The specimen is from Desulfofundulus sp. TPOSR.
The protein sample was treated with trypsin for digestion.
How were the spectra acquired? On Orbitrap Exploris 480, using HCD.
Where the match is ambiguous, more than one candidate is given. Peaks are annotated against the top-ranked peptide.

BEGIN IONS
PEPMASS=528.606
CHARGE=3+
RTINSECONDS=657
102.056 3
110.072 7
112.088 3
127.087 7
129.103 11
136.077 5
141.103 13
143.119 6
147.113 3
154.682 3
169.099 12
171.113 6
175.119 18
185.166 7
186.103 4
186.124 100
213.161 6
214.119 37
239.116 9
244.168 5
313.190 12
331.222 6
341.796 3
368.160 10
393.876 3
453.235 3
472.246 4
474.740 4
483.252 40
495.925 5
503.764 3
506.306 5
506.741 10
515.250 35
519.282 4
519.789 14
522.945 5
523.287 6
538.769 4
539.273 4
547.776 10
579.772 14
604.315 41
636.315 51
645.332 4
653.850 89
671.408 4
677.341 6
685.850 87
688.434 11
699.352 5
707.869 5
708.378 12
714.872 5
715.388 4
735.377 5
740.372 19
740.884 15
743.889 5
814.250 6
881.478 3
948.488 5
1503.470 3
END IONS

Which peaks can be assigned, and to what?
175.119 y1; 331.222 y2; 515.250 y8++; 579.772 y9++; 636.315 y10++; 685.850 y11++; 735.377 y12++; 214.119 b2; 313.190 b3; 483.252 y8-CH4SO++; 506.741 y8-NH3++; 547.776 y9-CH4SO++; 604.315 y10-CH4SO++; 653.850 y11-CH4SO++; 677.341 y11-NH3++; 186.124 a2; 185.166 VL-CO internal; 213.161 VL internal; 102.056 E immonium; 110.072 H immonium; 112.088 R-NH3 immonium

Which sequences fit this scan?
NVVLEPM[+15.9949]TSHERR [99%]